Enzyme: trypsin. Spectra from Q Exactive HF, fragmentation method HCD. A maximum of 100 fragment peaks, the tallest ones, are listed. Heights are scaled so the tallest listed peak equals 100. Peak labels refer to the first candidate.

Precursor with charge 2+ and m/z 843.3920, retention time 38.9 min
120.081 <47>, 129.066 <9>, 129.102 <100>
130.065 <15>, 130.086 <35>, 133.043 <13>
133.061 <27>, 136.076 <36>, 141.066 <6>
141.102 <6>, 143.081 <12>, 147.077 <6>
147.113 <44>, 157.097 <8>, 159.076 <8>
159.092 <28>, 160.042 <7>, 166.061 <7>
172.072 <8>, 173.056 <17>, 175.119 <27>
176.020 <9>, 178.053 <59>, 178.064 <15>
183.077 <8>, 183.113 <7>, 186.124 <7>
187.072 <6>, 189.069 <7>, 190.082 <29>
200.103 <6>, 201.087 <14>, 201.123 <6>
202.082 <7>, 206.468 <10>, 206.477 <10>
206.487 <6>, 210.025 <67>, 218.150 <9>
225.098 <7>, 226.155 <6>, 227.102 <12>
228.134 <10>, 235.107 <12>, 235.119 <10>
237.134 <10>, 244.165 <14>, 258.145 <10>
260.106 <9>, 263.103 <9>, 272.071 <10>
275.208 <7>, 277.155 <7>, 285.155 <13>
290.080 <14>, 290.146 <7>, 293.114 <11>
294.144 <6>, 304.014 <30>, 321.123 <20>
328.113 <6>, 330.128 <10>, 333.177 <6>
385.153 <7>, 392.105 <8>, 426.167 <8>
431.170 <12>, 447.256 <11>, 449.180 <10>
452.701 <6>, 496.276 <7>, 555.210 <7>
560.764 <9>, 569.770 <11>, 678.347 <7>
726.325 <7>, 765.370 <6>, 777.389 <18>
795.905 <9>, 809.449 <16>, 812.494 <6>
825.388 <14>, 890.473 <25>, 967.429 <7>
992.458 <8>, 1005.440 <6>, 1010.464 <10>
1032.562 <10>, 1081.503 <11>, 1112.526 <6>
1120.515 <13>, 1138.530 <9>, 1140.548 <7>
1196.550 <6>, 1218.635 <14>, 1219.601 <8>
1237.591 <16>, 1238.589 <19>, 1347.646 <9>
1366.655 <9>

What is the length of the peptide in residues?
16 residues.

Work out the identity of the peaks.
133.043 Imm-C(cam), 133.061 y1+, 172.072 y2-H2O+, 173.056 y2-NH3+, 190.082 y2+, 272.071 b2-H2O+, 290.080 b2+, 321.123 y3+, 385.153 b3-H2O+, 431.170 y4-H2O+, 449.180 y4+, 560.764 b11-H2O++, 569.770 b11++, 726.325 b6+, 825.388 b7+, 992.458 b9-H2O+, 1010.464 b9+, 1081.503 b10+, 1120.515 b11-H2O+, 1138.530 b11+, 1219.601 b12-H2O+, 1237.591 b12+, 1238.589 b12+ isotope, 1347.646 b13-H2O+

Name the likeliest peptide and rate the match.
EC[Carbamidomethyl]ISVHVGQAGVQMGN
Confidence: 99%
Close rivals: none in contention

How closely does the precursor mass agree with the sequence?
m/z calculated: 843.3903. Resulting error: +2.0 ppm.

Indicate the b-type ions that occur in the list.
b2, b6, b7, b9, b10, b11 and b12.

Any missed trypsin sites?
Zero.